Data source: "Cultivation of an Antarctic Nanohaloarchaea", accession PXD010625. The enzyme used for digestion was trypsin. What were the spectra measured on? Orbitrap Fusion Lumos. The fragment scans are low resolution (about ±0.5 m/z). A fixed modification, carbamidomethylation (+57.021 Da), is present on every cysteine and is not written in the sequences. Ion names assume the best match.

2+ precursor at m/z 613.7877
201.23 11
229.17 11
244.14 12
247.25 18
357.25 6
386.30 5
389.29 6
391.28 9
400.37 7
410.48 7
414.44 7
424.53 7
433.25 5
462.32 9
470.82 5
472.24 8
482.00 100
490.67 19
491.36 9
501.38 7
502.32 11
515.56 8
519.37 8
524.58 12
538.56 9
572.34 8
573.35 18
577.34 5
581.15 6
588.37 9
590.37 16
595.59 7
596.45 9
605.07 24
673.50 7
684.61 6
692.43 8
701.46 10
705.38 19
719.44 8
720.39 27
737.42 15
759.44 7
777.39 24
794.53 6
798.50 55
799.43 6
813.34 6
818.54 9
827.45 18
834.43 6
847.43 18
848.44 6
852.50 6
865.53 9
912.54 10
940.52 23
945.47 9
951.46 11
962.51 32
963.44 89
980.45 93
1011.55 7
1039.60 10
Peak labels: 247.25 y2 | 433.25 y4 | 951.46 y9 | 519.37 b4 | 590.37 b5 | 737.42 b6 | 794.53 b7 | 865.53 b8 | 980.45 b9 | 229.17 y2-H2O | 472.24 y5-H2O | 386.30 b3-H2O | 501.38 b4-H2O | 502.32 b4-NH3 | 572.34 b5-H2O | 573.35 b5-NH3 | 719.44 b6-H2O | 720.39 b6-NH3 | 777.39 b7-NH3 | 847.43 b8-H2O | 962.51 b9-H2O | 963.44 b9-NH3 | 482.00 b9-H2O²⁺ | 491.36 a4 | 605.07 precursor-H2O²⁺
Likeliest peptide: QFKDAFGADLD
Match confidence: confident, 99%
Chemical formula: C55H79N13O19
Precursor error: -0.5 ppm